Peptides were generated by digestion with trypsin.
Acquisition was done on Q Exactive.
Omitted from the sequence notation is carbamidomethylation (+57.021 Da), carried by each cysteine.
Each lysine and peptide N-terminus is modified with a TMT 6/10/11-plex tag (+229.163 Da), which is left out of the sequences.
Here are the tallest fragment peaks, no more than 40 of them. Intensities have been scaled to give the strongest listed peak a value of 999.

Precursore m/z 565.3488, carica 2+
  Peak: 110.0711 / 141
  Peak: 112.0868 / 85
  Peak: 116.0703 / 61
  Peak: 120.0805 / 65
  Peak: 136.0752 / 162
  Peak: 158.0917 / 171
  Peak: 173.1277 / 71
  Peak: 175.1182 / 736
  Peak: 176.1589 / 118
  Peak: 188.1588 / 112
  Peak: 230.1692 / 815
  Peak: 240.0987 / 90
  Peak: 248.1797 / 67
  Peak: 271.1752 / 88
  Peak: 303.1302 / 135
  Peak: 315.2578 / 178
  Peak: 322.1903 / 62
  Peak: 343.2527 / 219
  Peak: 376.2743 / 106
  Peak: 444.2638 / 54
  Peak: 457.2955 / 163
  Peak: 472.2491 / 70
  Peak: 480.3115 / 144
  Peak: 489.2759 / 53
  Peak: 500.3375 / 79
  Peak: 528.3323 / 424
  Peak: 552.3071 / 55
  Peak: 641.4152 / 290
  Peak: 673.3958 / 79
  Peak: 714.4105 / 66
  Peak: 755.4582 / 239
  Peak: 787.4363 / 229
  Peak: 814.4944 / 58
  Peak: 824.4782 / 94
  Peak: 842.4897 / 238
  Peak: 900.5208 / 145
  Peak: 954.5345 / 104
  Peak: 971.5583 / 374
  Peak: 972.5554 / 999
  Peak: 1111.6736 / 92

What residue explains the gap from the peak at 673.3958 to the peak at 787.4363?
Spacing 114.0405 -> asparagine (N), residue mass 114.0429.

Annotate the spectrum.
- y1, 175.1182
- y4, 489.2759
- y6, 673.3958
- y7, 787.4363
- b1, 343.2527
- b2, 457.2955
- b3, 528.3323
- b4, 641.4152
- b5, 755.4582
- b6, 842.4897
- y1-NH3, 158.0917
- y2-NH3, 271.1752
- y4-NH3, 472.2491
- b6-H2O, 824.4782
- a1, 315.2578
- a3, 500.3375
- a6, 814.4944
- imm(R-NH3), 112.0868
- tag ion, 230.1692

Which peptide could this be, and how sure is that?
{"LNAINSLR": "99%"}